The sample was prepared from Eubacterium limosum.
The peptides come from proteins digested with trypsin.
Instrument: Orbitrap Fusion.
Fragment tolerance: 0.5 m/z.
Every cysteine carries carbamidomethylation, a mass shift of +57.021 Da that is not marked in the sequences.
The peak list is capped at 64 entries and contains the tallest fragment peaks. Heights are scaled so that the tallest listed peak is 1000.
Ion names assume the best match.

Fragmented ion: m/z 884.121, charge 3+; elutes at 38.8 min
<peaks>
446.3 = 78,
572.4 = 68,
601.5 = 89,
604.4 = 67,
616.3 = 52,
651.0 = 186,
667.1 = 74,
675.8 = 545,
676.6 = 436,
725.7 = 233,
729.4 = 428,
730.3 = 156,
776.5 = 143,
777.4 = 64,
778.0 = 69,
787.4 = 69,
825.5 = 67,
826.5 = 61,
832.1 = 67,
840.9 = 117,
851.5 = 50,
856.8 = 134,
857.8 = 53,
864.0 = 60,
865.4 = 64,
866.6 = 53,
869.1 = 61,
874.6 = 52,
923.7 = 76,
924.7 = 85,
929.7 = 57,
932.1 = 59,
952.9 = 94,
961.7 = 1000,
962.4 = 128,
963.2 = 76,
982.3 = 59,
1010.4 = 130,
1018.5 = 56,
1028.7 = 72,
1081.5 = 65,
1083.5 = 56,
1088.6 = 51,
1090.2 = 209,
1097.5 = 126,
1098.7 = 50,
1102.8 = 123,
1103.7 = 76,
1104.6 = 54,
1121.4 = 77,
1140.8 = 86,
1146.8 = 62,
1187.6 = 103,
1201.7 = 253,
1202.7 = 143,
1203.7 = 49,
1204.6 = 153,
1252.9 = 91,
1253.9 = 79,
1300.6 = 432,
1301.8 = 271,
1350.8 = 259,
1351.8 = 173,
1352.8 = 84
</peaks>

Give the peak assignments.
y4+ 446.3, y6+ 604.4, y8+ 776.5, y9+ 923.7, y11+ 1097.5, y14+ 1350.8, y14++ 675.8, y15++ 725.7, y19++ 961.7, y23++ 1204.6, b5+ 616.3, b6+ 729.4, b10+ 1201.7, b10++ 601.5, b11+ 1300.6, b11++ 651.0, b22++ 1146.8, b24++ 1252.9, b9+ or b21++ 1102.8, b6+ M+1 730.3, b10+ M+1 1202.7, b11+ M+1 1301.8, y14+ M+1 1351.8

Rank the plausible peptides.
LEEEDIPFEVVPGVSSFTASASVLK [99%]

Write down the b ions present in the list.
b5, b6, b10, b11, b22 and b24.